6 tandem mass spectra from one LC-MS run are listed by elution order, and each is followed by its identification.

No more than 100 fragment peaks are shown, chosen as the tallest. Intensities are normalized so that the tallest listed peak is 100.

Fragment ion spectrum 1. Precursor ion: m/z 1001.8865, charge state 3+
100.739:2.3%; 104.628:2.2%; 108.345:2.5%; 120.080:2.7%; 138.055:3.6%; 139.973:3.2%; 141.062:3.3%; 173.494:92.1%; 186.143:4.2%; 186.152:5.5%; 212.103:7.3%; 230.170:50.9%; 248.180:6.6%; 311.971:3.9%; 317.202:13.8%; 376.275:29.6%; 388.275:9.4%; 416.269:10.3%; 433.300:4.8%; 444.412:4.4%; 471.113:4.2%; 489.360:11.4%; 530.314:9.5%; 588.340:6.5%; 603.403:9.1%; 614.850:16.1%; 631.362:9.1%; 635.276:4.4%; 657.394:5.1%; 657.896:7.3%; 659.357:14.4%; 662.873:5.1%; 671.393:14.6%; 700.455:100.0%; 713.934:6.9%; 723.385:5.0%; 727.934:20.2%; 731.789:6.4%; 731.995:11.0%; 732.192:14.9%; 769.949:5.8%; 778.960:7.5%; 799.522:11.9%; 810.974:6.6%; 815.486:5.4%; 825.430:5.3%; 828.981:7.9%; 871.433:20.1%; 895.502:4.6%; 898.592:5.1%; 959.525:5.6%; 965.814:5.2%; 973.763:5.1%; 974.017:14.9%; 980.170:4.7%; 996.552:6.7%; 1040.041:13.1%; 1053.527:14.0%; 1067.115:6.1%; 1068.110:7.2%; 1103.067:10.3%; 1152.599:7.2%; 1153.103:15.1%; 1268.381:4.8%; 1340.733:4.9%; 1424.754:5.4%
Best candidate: (tmt)-SVNEPDK(tmt)LLTTC(cam)EC(cam)VVPNLK(tmt)
Reliability: 99%
Other candidates: none found
Formula: C122[13C]12H226N29[15N]3O40S2; Precursor mass error: -0.4 ppm; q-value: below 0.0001
Fragment assignments: 376.28 = y1; 489.36 = y2; 603.40 = y3; 700.46 = y4; 799.52 = y5; 898.59 = y6; 1067.12 = y14^2; 317.20 = b1; 416.27 = b2; 530.31 = b3; 659.36 = b4; 871.43 = b6; 614.85 = b7^2; 671.39 = b8^2; 727.93 = b9^2; 828.98 = b11^2; 1053.53 = b14^2; 1103.07 = b15^2; 1152.60 = b16^2; 662.87 = b8-NH3^2; 769.95 = b10-NH3^2; 388.28 = a2; 631.36 = a4; 212.10 = int(PN); 230.17 = cleaved tag; 1153.10 = b16^2 M+1

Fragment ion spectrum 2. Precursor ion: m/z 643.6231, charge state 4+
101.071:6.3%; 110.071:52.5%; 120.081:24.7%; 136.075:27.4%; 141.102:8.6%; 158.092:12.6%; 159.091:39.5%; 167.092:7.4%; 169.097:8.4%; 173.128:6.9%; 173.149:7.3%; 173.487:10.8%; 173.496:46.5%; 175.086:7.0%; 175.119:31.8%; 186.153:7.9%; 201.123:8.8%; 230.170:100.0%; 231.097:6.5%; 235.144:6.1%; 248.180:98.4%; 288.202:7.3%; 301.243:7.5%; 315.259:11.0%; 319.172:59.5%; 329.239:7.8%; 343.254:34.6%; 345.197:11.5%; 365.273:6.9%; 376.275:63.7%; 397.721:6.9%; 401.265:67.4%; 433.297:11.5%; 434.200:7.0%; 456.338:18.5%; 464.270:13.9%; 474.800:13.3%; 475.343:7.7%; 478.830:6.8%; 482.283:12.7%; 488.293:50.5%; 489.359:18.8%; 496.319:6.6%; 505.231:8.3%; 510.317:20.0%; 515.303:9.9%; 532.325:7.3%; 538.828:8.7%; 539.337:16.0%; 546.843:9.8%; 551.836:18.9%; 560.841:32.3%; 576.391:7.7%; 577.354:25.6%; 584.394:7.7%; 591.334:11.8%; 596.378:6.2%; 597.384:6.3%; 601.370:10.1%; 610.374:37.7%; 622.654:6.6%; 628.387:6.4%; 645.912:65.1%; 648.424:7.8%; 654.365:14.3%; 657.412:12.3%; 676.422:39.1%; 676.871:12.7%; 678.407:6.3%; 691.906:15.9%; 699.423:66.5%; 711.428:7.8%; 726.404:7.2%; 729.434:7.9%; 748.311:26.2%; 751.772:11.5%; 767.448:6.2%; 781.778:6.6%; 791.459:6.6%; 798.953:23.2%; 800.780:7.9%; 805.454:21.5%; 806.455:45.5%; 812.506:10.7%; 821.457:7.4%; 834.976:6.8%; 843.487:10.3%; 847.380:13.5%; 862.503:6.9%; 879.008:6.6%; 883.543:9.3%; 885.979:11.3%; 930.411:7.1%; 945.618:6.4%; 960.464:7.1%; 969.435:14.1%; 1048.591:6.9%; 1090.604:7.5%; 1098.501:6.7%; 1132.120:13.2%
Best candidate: (tmt)-VK(tmt)DFATVYVDAIK(tmt)DSGR
Reliability: 99%
Other candidates: none found
Formula: C108[13C]12H194N25[15N]3O33; Precursor mass error: -1.7 ppm; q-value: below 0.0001
Fragment assignments: 175.12 = y1; 319.17 = y3; 434.20 = y4; 791.46 = y5; 488.29 = y7^2; 1090.60 = y8; 676.87 = y10^2; 726.40 = y11^2; 885.98 = y14^2; 329.24 = b1; 401.27 = b3^2; 474.80 = b4^2; 510.32 = b5^2; 560.84 = b6^2; 610.37 = b7^2; 691.91 = b8^2; 798.95 = b10^2; 751.77 = b14^3; 158.09 = y1-NH3; 551.84 = b6-H2O^2; 601.37 = b7-H2O^2; 301.24 = a1; 657.41 = int(DAIK(tmt)); 120.08 = imm. F; 136.08 = imm. Y; 230.17 = cleaved tag

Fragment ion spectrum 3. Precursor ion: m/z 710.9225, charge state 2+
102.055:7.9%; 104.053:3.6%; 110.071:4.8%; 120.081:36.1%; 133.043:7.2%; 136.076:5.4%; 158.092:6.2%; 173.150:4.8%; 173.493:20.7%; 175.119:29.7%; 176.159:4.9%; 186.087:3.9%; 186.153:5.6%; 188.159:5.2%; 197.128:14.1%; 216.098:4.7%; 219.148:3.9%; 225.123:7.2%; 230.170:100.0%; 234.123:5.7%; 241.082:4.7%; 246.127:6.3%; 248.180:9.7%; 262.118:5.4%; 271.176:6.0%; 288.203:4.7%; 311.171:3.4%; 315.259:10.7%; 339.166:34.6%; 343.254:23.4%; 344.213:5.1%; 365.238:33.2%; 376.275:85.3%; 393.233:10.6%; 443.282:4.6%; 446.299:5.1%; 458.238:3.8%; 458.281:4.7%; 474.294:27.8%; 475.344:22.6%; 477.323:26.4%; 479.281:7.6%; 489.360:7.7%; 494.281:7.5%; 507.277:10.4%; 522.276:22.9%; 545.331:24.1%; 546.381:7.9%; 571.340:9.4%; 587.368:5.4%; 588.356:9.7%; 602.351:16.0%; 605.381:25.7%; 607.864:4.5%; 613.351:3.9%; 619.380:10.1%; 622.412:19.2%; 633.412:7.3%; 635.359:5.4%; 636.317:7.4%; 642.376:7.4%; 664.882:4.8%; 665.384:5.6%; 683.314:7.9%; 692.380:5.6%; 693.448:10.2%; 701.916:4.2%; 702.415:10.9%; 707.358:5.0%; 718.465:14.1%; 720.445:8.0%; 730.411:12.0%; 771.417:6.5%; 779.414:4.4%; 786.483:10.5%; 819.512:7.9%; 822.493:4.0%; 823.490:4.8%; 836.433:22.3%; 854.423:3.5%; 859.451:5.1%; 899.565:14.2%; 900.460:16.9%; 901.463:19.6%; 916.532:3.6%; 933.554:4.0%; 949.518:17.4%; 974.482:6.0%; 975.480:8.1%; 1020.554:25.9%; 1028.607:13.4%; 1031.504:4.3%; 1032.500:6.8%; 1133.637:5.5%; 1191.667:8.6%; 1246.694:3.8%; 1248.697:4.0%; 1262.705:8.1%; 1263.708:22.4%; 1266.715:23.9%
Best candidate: (tmt)-YELGSGLAILR
Reliability: 99%
Other candidates: none found
Formula: C62[13C]4H110N15[15N]O18; Precursor mass error: +1.1 ppm; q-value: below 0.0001
Fragment assignments: 175.12 = y1; 288.20 = y2; 786.48 = y8; 899.57 = y9; 1028.61 = y10; 393.23 = b1; 522.28 = b2; 635.36 = b3; 692.38 = b4; 779.41 = b5; 836.43 = b6; 949.52 = b7; 1020.55 = b8; 1133.64 = b9; 158.09 = y1-NH3; 271.18 = y2-NH3; 494.28 = a2; 701.92 = prec-H2O^2; 102.06 = imm. E; 136.08 = imm. Y; 230.17 = cleaved tag

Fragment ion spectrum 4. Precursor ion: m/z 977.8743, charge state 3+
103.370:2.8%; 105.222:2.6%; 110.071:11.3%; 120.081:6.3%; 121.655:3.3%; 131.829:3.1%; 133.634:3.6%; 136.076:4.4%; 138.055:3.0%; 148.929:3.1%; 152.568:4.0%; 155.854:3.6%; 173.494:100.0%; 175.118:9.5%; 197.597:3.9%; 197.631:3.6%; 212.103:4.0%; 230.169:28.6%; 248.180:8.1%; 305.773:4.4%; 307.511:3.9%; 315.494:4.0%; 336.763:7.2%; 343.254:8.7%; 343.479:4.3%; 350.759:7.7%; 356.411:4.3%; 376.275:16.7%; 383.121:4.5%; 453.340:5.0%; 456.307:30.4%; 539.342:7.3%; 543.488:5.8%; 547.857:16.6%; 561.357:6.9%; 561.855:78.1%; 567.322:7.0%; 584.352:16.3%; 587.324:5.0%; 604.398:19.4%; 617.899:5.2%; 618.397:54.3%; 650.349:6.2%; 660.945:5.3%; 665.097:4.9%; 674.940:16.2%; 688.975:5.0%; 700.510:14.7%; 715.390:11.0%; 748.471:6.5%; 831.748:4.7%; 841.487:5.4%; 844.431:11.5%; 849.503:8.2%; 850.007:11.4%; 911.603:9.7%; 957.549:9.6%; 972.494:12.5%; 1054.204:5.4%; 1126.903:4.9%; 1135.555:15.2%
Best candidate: (tmt)-LK(tmt)PNPNLLFSDVYQEMPAQLR
Reliability: 99%
Other candidates: none found
Formula: C128[13C]8H217N31[15N]2O36S; Precursor mass error: -2.8 ppm; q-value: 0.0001
Fragment assignments: 175.12 = y1; 584.35 = y5; 715.39 = y6; 844.43 = y7; 972.49 = y8; 1135.56 = y9; 343.25 = b1; 700.51 = b2; 350.76 = b2^2; 911.60 = b4; 456.31 = b4^2; 561.86 = b6^2; 618.40 = b7^2; 674.94 = b8^2; 748.47 = b9^2; 849.50 = b11^2; 567.32 = y5-NH3; 212.10 = int(PN); 120.08 = imm. F; 136.08 = imm. Y; 230.17 = cleaved tag; 850.01 = b11^2 M+1

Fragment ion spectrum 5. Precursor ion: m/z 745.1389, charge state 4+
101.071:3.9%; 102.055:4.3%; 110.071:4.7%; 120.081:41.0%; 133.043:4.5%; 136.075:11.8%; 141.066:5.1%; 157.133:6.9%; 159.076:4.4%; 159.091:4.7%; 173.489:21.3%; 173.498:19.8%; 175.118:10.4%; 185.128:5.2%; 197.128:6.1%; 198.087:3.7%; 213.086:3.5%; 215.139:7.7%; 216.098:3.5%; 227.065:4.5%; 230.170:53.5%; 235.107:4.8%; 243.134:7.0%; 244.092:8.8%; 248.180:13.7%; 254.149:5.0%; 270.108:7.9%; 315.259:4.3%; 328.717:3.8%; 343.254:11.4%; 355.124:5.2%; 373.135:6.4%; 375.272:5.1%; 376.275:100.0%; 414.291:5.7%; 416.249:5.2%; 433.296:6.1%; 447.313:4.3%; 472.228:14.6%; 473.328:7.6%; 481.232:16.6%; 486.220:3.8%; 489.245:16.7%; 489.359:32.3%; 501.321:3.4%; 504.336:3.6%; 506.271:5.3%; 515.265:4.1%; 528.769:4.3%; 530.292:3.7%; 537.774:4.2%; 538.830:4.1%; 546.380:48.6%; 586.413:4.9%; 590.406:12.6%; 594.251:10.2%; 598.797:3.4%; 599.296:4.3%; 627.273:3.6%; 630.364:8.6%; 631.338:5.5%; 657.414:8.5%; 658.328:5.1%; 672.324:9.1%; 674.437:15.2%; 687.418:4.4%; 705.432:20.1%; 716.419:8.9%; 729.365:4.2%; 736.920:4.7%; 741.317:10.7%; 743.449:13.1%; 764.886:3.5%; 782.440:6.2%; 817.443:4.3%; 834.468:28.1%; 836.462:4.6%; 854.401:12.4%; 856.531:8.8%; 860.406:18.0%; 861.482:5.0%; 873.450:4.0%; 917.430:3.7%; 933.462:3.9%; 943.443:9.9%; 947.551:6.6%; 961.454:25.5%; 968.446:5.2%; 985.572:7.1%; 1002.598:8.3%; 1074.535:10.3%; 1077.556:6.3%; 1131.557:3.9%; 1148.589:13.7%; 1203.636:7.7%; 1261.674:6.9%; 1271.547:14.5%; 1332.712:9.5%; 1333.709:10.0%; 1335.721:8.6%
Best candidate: (tmt)-WNTDNTLGTEIAIEDQIC(cam)QGLK(tmt)
Reliability: 99%
Other candidates: none found
Formula: C123[13C]8H211N31[15N]2O43S; Precursor mass error: -0.1 ppm; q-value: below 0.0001
Fragment assignments: 376.28 = y1; 489.36 = y2; 546.38 = y3; 674.44 = y4; 834.47 = y5; 947.55 = y6; 416.25 = b1; 530.29 = b2; 631.34 = b3; 860.41 = b5; 961.45 = b6; 1074.54 = b7; 1131.56 = b8; 657.41 = y4-NH3; 817.44 = y5-NH3; 943.44 = b6-H2O; 933.46 = a6; 355.12 = int(EDQ-H2O); 373.14 = int(EDQ); 486.22 = int(IEDQ); 101.07 = imm. Q; 102.06 = imm. E; 133.04 = imm. C(cam); 159.09 = imm. W; 230.17 = cleaved tag

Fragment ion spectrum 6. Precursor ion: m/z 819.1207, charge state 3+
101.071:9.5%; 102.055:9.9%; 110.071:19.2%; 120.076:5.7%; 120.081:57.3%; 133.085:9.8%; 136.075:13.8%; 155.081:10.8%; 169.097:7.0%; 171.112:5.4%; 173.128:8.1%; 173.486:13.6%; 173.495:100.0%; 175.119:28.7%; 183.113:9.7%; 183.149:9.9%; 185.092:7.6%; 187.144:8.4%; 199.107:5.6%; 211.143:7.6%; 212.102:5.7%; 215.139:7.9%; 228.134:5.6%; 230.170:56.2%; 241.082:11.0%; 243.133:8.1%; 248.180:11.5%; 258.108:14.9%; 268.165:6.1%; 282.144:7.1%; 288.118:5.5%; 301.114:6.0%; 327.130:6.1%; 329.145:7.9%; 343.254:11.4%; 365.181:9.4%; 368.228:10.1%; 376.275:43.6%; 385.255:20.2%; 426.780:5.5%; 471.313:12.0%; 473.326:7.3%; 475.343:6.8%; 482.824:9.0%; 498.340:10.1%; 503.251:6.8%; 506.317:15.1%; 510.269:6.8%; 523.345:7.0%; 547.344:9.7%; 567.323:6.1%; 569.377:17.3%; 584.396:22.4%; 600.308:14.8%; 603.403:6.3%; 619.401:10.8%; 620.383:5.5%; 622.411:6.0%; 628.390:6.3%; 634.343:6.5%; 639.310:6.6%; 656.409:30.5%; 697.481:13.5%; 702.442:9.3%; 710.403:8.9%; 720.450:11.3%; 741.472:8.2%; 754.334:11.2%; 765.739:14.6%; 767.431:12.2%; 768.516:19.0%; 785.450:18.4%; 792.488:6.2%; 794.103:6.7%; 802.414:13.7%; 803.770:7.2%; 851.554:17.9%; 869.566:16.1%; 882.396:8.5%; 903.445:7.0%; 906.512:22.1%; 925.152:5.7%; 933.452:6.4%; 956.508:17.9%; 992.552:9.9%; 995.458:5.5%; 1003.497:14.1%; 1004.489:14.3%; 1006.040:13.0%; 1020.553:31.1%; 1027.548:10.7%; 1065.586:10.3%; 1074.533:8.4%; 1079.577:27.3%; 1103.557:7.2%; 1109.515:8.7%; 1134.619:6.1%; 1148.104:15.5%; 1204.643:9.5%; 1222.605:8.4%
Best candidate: (tmt)-QLLLATLQEAAATQENVAWR
Reliability: 85%
Other candidates: none found
Formula: C106[13C]4H180N29[15N]O33; Precursor mass error: -1.3 ppm; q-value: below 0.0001
Fragment assignments: 175.12 = y1; 1003.50 = y8; 1074.53 = y9; 471.31 = b2; 584.40 = b3; 697.48 = b4; 768.52 = b5; 869.57 = b6; 851.55 = b6-H2O; 101.07 = imm. Q; 102.06 = imm. E; 230.17 = cleaved tag

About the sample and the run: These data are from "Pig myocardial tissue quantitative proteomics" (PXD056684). Source species: Sus scrofa domesticus. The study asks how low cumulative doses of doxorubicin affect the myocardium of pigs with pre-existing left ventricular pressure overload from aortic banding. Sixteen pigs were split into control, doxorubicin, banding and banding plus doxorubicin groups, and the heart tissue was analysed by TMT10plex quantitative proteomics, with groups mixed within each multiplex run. The sample: strain: Large White; material: myocardial tissue. The protease here was trypsin. Data were collected with HCD fragmentation on Orbitrap Fusion.